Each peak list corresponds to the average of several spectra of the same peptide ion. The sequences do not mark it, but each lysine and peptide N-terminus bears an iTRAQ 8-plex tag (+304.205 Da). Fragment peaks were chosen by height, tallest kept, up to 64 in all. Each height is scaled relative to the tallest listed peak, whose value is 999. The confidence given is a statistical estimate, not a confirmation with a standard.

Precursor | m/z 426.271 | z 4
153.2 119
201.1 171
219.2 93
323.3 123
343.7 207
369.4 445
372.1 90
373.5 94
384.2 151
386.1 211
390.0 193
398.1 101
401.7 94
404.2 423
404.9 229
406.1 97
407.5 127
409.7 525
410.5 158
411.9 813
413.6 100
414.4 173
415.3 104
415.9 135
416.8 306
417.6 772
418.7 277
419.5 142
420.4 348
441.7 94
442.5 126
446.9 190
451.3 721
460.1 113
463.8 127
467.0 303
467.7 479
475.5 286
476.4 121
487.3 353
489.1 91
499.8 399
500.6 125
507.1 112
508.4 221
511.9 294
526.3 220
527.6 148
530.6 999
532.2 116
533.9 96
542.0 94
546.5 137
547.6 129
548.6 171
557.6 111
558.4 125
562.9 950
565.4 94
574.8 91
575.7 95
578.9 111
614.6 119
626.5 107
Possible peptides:
  GLASADKK - good, 95%
PTMs: only the fixed ones; Formula: C54[13C]21H132N19[15N]3O21; Monoisotopic mass: 1701.0553 Da; Bond coverage: 4 of 7; Protein match: Polyprotein of EF-Ts, chloroplastic (PETs, Q9SZD6); Protein's organism: Arabidopsis thaliana
Marked peaks: 451.3 -> y_1, 499.8 -> y_3++, 546.5 -> b_3, 578.9 -> y_5++, 614.6 -> y_6++, 626.5 -> b_7++

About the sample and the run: Organism: Arabidopsis thaliana. The peptide ions were fragmented by CID. Fragment tolerance: 0.5 m/z.